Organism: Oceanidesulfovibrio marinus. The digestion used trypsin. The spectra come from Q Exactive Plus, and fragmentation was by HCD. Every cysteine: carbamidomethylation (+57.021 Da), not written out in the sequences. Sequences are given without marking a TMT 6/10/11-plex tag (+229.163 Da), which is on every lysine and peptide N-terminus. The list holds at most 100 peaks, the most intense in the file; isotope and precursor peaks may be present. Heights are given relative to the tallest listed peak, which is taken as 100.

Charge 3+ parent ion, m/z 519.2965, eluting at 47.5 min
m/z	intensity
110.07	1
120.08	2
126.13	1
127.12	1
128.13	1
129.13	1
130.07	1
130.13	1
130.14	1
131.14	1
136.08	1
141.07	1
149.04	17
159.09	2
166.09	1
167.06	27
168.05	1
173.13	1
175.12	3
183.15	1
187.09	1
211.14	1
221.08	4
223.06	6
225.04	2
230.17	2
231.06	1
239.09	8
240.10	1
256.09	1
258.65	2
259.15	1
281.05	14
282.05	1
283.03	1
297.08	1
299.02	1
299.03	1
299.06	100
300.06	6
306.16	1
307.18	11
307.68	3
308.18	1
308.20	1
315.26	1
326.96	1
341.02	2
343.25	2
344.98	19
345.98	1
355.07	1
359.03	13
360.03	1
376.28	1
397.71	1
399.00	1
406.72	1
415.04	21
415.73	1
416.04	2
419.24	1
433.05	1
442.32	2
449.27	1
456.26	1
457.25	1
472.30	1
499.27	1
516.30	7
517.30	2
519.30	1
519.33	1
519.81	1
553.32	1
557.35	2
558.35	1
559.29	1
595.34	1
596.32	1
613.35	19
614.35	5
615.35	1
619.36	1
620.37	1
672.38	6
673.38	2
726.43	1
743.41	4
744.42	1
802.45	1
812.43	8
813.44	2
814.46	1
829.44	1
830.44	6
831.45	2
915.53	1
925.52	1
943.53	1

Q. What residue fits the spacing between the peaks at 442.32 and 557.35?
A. The step is 115.03; aspartate (D) has residue mass 115.03 and matches it.

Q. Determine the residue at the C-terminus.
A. Arginine, written R.

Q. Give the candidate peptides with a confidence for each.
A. IVDDASLPPLMR
Confidence: almost certain

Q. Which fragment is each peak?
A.
mz,ion
126.13,reporter
127.12,reporter
128.13,reporter
129.13,reporter
130.13,reporter
130.14,reporter
131.14,reporter
175.12,y1
230.17,cleaved tag
258.65,y4++
259.15,y4++ isotope
306.16,y2
307.18,y5++
307.68,y5++ isotope
308.18,y5++ 2nd isotope
308.20,int(LPP)
315.26,a1
343.25,b1
419.24,y3
442.32,b2
499.27,y4-NH3
516.30,y4
517.30,y4 isotope
557.35,b3
558.35,b3 isotope
596.32,y5-NH3
613.35,y5
614.35,y5 isotope
615.35,y5 2nd isotope
672.38,b4
673.38,b4 isotope
726.43,y6
743.41,b5
744.42,b5 isotope
802.45,a6
812.43,b6-H2O
813.44,b6-H2O isotope
830.44,b6
831.45,b6 isotope
915.53,a7
925.52,b7-H2O
943.53,b7

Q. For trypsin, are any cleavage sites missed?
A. No missed cleavages.

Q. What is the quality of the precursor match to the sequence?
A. A theoretical m/z of 519.2954 puts the error at +2.2 ppm.

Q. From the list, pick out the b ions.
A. b1, b2, b3, b4, b5, b6 and b7.

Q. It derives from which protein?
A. Leucine-binding protein domain-containing protein (DQK91_20595, A0A6P1ZBK3), residues 145 to 156.